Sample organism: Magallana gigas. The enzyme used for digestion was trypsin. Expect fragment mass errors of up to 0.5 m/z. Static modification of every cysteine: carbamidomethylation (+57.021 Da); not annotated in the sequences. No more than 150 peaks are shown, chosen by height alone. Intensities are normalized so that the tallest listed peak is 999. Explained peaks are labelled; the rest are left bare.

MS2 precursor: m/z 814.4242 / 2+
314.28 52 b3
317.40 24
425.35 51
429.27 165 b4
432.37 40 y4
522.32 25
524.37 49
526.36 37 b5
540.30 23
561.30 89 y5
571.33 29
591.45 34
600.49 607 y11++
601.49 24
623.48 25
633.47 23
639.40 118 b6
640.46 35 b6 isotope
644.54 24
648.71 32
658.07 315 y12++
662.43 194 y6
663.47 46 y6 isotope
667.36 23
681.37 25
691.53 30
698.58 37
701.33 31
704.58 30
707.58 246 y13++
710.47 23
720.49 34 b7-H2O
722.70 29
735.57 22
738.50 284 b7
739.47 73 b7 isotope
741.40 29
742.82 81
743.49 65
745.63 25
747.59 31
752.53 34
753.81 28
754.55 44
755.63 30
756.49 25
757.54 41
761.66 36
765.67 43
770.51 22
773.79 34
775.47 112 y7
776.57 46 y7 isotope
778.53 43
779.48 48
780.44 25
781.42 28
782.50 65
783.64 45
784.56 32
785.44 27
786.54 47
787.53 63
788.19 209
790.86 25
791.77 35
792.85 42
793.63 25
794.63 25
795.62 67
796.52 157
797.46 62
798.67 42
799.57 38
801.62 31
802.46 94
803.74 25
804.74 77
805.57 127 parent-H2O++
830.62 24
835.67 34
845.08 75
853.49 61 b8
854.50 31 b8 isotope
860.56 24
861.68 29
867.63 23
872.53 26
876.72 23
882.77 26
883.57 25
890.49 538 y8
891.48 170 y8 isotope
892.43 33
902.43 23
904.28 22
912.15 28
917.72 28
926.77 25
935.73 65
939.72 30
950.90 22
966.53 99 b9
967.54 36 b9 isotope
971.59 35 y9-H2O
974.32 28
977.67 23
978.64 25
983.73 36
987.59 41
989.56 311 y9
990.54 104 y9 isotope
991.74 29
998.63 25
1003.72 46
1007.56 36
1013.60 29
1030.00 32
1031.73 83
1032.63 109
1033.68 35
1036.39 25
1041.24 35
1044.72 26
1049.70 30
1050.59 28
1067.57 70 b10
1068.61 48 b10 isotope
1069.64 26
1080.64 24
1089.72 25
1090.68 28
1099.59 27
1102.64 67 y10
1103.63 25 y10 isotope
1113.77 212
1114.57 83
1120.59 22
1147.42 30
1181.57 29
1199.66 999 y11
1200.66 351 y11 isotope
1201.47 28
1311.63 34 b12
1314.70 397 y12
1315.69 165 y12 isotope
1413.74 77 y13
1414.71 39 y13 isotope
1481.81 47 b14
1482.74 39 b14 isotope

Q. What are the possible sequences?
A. DVVDPIVDLTEDGLK, probability 0.99